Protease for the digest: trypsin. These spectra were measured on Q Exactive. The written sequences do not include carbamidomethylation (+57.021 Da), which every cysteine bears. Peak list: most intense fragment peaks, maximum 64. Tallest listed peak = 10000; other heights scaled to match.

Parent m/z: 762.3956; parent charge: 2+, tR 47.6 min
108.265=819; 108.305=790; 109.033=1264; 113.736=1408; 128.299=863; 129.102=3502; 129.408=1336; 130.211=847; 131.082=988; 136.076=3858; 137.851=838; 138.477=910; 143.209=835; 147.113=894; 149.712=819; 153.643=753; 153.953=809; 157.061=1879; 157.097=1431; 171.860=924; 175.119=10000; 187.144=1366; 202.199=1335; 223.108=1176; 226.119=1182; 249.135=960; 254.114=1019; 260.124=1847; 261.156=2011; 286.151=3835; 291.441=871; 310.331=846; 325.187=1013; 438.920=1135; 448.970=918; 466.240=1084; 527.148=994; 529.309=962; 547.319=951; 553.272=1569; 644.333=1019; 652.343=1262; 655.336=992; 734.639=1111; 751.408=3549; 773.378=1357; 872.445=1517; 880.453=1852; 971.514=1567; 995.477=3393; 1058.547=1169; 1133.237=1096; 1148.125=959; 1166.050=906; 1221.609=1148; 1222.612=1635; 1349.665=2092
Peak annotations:
a2 131.08
Imm-Y 136.08
y1 175.12
b3 260.12
y2-NH3 286.15
y3 466.24
b5 529.31
y4 553.27
b6 644.33
y5 652.34
y6 751.41
b7 773.38
b8 872.45
y7 880.45
b9 971.51
y8 995.48
b10 1058.55
b11 1221.61
b11 iso1 1222.61
b12 1349.67
Possible peptides:
* SATLRDEVVSYQR | very high, 99%
Modifications: none
Calculated mass: 1522.7740 Da
Precursor error: +1.8 ppm
Share of listed intensity explained: 52%
Cleavages seen: 9 of 12